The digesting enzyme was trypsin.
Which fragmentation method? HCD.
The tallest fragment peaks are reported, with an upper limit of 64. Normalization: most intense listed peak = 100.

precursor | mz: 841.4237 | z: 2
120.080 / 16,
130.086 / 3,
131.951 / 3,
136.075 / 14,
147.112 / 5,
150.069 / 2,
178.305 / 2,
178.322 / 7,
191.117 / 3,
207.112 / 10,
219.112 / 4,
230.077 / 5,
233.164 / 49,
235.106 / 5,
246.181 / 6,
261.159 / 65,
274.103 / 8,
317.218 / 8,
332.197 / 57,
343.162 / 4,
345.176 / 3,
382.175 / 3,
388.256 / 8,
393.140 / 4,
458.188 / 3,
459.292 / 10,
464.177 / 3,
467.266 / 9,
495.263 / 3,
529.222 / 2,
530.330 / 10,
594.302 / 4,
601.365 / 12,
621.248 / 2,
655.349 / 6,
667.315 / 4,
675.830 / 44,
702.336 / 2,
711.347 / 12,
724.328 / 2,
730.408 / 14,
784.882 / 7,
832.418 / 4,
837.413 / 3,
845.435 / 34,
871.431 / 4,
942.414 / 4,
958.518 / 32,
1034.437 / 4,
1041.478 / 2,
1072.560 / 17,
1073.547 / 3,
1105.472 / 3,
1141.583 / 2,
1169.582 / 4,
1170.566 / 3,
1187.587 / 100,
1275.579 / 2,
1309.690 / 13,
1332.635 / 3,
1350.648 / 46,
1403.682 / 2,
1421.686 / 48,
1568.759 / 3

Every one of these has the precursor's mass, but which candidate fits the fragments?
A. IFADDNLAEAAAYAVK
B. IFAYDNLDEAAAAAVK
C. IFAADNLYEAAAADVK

Chosen: B (IFAYDNLDEAAAAAVK). b and y ion matches: 11 for A, 24 for B and 10 for C.

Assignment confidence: 99%
Marked peaks: Imm-F at 120.080; y1-NH3 at 130.086; Imm-Y at 136.075; y1 at 147.112; FA-CO internal at 191.117; AY-CO internal at 207.112; FA internal at 219.112; DN internal at 230.077; a2 at 233.164; AY internal at 235.106; y2 at 246.181; b2 at 261.159; y3 at 317.218; b3 at 332.197; DNL internal at 343.162; FAY internal at 382.175; y4 at 388.256; YDN internal at 393.140; DNLD internal at 458.188; y5 at 459.292; AYDN internal at 464.177; a4 at 467.266; b4 at 495.263; y6 at 530.330; y12²⁺ at 594.302; y7 at 601.365; y13-NH3²⁺ at 667.315; y13²⁺ at 675.830; y14-H2O²⁺ at 702.336; y14²⁺ at 711.347; b6 at 724.328; y8 at 730.408; y15²⁺ at 784.882; p-H2O²⁺ at 832.418; b7 at 837.413; y9 at 845.435; y10 at 958.518; y11 at 1072.560; y12-H2O at 1169.582; y12-NH3 at 1170.566; y12 at 1187.587; y13-H2O at 1332.635; y13 at 1350.648; y14-H2O at 1403.682; y14 at 1421.686; y15 at 1568.759